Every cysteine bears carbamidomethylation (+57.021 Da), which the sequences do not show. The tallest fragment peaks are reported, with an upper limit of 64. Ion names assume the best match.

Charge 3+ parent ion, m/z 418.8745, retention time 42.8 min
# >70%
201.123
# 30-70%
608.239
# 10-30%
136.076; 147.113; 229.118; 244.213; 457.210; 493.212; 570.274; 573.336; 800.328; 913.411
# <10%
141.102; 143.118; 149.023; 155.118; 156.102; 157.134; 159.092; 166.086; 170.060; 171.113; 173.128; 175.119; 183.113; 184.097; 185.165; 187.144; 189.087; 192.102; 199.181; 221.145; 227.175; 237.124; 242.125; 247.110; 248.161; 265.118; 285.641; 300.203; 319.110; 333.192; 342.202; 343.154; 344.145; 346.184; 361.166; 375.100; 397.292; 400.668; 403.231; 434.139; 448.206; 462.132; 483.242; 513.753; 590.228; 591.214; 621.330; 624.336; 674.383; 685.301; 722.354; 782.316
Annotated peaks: y1 (175.119); y3 (346.184); y4 (483.242); y4^2 (242.125); y5 (570.274); y5^2 (285.641); y6 (685.301); y6^2 (343.154); y7 (800.328); y7^2 (400.668); y8 (913.411); y8^2 (457.210); y9^2 (513.753); b2 (229.118); b3 (342.202); y7-18 (782.316); y8-18^2 (448.206); a2 (201.123); IL-28 internal (199.181); IL internal (227.175); LDD internal (344.145)
Ranking:
1) IDILDDSHGNR [very high]
PTMs: none
Elemental formula: C51H83N17O20
Mass error: +1.3 ppm
Matched intensity: 54%
Cleavages seen: 8 of 10
Protein's organism: Entamoeba histolytica
Measured neutral mass: 1253.602 Da
Order not fixed by the main ion series: I1-D2, G9-N10

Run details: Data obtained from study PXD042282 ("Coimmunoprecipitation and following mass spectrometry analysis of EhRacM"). Sample species: Entamoeba histolytica HM-1:IMSS. Sample conditions: strain: HM-1:IMSS; material: trophozoites; genotype: HA-EhRacM overexpression; treatment: DSP crosslinking; medium: BIS medium; extract: anti-HA co-immunoprecipitation eluate. The proteins were cleaved with trypsin. The peptides were measured on Orbitrap Fusion Lumos.